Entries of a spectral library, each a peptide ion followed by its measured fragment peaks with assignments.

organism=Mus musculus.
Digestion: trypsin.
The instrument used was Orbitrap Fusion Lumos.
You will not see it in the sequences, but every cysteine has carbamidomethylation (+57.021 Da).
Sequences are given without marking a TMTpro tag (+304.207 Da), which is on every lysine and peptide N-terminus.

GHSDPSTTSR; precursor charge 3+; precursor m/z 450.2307
110.071 | 653 "immonium H"
112.087 | 41 "immonium R-NH3"
156.076 | 44
157.097 | 58 "int PS-CO"
158.092 | 90 "y1-NH3+"
175.119 | 294 "y1+"
185.092 | 54 "int PS"
230.170 | 68
236.153 | 583
245.124 | 81 "y2-NH3+"
262.150 | 59 "y2+"
268.129 | 39
270.664 | 72
272.171 | 310
279.669 | 72
284.661 | 71 "b3-H2O++"
305.214 | 84 "tag ion"
323.224 | 52
324.669 | 47 "y6++"
346.172 | 64 "y3-NH3+"
351.180 | 224 "b4++"
362.024 | 84
362.235 | 724 "b1+"
363.198 | 70 "y3+"
364.022 | 42
464.245 | 146 "y4+"
467.838 | 65
471.298 | 61 "a2+"
499.294 | 421 "b2+"
551.277 | 359 "y5+"
586.325 | 111 "b3+"
604.303 | 66
611.357 | 107
628.336 | 92
630.319 | 98 "y6-H2O+"
631.304 | 63 "y6-NH3+"
648.330 | 999 "y6+"
683.342 | 192 "b4-H2O+"
701.352 | 75 "b4+"
850.388 | 43 "y8+"
Conf.: 99%

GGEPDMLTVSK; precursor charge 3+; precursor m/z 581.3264
110.071 | 123
120.081 | 149
136.075 | 61
173.128 | 103
175.119 | 138
186.087 | 72
197.128 | 70
213.087 | 130 "int PD"
230.170 | 213
305.214 | 193 "tag ion"
323.225 | 119
362.236 | 68 "b1+"
388.287 | 71
406.262 | 105
418.298 | 74
419.257 | 55 "b2+"
451.319 | 631 "y1+"
468.277 | 57
520.304 | 72 "a3+"
533.318 | 57
534.320 | 454
538.351 | 477 "y2+"
548.299 | 430 "b3+"
598.388 | 177
605.393 | 102
633.388 | 393
637.420 | 107 "y3+"
685.419 | 248
704.425 | 199
738.467 | 82 "y4+"
760.379 | 999 "b5+"
761.446 | 77
818.467 | 97
891.418 | 270 "b6+"
946.526 | 77
991.594 | 80
1006.590 | 310
1112.639 | 59
1161.718 | 172
1585.928 | 148
Conf.: 99%